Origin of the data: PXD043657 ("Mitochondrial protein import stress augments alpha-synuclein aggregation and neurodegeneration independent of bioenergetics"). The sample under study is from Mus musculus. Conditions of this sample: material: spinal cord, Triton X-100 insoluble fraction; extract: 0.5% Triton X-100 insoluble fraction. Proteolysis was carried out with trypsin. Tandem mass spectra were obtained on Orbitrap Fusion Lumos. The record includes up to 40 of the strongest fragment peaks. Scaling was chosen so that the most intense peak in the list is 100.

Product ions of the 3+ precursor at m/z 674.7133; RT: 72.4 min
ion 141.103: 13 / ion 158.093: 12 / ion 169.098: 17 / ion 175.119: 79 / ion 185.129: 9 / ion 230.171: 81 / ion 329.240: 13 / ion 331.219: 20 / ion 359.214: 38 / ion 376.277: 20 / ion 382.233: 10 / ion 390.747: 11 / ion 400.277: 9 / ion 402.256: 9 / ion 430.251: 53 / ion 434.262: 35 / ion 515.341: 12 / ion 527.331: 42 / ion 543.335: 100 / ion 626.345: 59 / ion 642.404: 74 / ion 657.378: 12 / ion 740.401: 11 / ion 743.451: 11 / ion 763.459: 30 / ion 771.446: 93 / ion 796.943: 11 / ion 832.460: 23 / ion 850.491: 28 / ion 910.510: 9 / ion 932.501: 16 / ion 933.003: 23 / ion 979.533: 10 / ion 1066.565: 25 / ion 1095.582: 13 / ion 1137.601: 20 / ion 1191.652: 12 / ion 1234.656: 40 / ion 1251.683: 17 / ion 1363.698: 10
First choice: [TMT6plex]-EALVEPASESPRPALAR (high)
Formula: C85[13C]4H149N24[15N]O28 | Theoretical neutral mass: 2021.1108 Da | Error: +3.6 ppm | Bond coverage: 9 of 16 | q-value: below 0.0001 | Protein match: Na(+)/H(+) exchange regulatory cofactor NHE-RF1 (Nherf1, P70441) | Residues: 266-282 | Taxon: Mus musculus | Residues the ladder does not order: P6-E9, P11-R12, P13-A16
Peaks accounted for: [(141.103, "PA-28 internal"), (158.093, "y1-17"), (169.098, "PA internal"), (175.119, "y1"), (185.129, "AL internal"), (230.171, "whole tag"), (331.219, "a1"), (359.214, "b1"), (382.233, "y7-17^2"), (390.747, "y7^2"), (402.256, "a2"), (430.251, "b2"), (434.262, "y8^2"), (515.341, "a3"), (527.331, "y5"), (543.335, "b3"), (626.345, "y12^2"), (642.404, "b4"), (740.401, "y14^2"), (743.451, "a5"), (763.459, "y7-17"), (771.446, "b5"), (850.491, "b6-18"), (979.533, "y9-17"), (1066.565, "y10-17"), (1137.601, "b9-18"), (1234.656, "y12-17"), (1251.683, "y12"), (1363.698, "y13-17")]